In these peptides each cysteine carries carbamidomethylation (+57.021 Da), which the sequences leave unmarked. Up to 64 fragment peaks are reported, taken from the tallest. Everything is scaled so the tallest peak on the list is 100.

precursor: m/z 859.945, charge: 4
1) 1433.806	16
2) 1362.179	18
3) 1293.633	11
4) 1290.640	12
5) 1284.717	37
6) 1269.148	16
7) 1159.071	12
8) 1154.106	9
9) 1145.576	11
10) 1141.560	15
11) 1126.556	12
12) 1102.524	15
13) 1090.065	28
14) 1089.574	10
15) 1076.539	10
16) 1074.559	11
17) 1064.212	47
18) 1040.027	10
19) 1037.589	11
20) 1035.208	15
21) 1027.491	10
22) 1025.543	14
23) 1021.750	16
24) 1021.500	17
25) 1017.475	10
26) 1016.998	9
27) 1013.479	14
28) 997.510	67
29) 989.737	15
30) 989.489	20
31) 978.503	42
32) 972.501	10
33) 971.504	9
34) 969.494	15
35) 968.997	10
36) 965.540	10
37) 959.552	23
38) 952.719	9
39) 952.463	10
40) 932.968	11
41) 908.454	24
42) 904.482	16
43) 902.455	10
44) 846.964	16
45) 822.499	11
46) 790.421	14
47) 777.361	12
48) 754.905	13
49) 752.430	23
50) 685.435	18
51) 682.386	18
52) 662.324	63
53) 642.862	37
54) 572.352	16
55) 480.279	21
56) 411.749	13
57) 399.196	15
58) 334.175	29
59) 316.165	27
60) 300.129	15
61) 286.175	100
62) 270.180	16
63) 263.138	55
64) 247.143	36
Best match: VFSLGPIWDDKELEDLASHPLDHHLVQLGR
Certainty: almost certain, 99%
Mods: none | Theoretical neutral mass: 3435.7575 Da | Matched intensity: 49% | Backbone bonds with an ion: 19 of 29 | Protein's organism: Homo sapiens
Matched peaks:
ion	m/z
y(5)	572.35
y(6)	685.44
y(7)	822.50
y(7) 2+	411.75
y(8)	959.55
y(8) 2+	480.28
y(11)	1284.72
y(11) 2+	642.86
y(13) 2+	754.91
y(14) 2+	790.42
y(15) 2+	846.96
y(16) 2+	904.48
y(17) 2+	969.00
y(18) 2+	1025.54
y(19) 2+	1090.07
y(20) 2+	1154.11
y(22) 2+	1269.15
y(23) 2+	1362.18
y(23) 3+	908.45
y(25) 3+	978.50
y(26) 3+	997.51
y(27) 3+	1035.21
y(28) 3+	1064.21
b(2)	247.14
b(3)	334.18
b(3)-H2O	316.17
y(17) 2+ M+1	969.49

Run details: Sample source (organism): Homo sapiens. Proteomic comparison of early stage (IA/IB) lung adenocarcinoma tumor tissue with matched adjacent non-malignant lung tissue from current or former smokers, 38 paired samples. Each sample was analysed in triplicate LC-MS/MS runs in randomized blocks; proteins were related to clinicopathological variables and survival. Recorded for this sample: material: lung tissue; clinical group: adjacent non-malignant lung tissue; method: nanoLC-MS/MS, Q Exactive Plus, data-dependent, label-free. The experiment used HCD for fragmentation.